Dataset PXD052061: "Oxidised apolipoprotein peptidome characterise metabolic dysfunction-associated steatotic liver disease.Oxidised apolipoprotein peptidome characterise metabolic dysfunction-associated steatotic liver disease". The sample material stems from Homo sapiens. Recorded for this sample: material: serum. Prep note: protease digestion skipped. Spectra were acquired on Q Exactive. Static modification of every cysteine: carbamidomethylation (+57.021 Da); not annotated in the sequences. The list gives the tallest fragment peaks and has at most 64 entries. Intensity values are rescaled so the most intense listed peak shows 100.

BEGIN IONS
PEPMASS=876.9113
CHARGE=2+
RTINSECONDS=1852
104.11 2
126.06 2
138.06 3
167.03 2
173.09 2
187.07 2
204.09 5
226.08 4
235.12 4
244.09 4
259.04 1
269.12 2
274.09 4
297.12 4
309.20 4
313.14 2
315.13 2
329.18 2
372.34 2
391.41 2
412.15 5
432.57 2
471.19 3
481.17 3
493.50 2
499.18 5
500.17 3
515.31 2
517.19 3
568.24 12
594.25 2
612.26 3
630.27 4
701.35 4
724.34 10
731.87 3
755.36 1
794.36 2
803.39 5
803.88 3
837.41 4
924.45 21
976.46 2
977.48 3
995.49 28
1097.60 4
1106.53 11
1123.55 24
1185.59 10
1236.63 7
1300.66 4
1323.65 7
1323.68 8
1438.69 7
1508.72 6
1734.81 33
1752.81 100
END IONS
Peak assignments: 471.19 (y4+), 568.24 (y5+ +P), 724.34 (y6+ +R), 837.41 (y7+ +L), 924.45 (y8+ +S), 995.49 (y9+ +A), 1123.55 (y10+ +Q), 1236.63 (y11+ +L), 1323.65 (y12+ +S), 1438.69 (y13+ +D), 755.36 (y14++ +A), 244.09 (b2+ +EN), 315.13 (b3+ +A), 517.19 (b5+ +DS), 630.27 (b6+ +L), 1185.59 (b11+), 803.39 (b15++), 977.48 (y9-H2O+), 1106.53 (y10-NH3+), 803.88 (y15-NH3++), 226.08 (b2-H2O+), 297.12 (b3-H2O+), 412.15 (b4-H2O+), 499.18 (b5-H2O+), 500.17 (b5-NH3+), 612.26 (b6-H2O+), 701.35 (b13-H2O++), 1752.81 (parent+), 187.07 (int AD), 235.12 (int PH), 329.18 (int SLQ)
Best hit: ENADSLQASLRPHADE - high, 99%
Molecular formula: C71H113N23O29 | Calculated monoisotopic mass: 1751.8075 Da | Bond coverage: 12 of 15 | Protein: Apolipoprotein A-IV (APOA4, P06727) | Position in protein: 170-185 | Taxon: Homo sapiens | Precursor neutral mass: 1751.808 Da